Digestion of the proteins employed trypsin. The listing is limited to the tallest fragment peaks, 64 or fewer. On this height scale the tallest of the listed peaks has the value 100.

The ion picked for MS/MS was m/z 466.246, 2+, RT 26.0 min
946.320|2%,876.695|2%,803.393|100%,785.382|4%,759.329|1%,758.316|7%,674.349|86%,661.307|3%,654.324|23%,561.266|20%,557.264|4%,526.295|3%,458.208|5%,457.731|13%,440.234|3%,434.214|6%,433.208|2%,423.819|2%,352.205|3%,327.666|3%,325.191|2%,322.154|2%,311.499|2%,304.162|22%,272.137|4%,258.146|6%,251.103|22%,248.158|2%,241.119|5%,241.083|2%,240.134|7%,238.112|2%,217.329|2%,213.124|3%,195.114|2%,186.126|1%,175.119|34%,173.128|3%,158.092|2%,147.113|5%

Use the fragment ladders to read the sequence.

The precursor ion (m/z 466.246, charge 2+) has a neutral mass of 930.477 Da.

y series, read from the C-terminus, beginning at water plus a proton (19.018):
y1 175.119: +156.101 = R
y2 304.162: +129.043 = E
y3 433.208: +129.046 = E
y4 561.266: +128.058 = Q
y5 674.349: +113.083 = L/I
y6 803.393: +129.044 = E
Delta (MH+ - last y): 128.09 = K

The match is KELQEER (calculated mass 930.477 Da). The masses do not tell L from I, so that choice is not read from the ladders.

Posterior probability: 99%
Identified fragments: y1-17 (158.09) | y1 (175.12) | b2-18 (240.13) | b2-17 (241.12) | b2 (258.15) | y2 (304.16) | y3 (433.21) | p-17(2+) (457.73) | y4 (561.27) | y5 (674.35) | y6-18 (785.38) | y6 (803.39)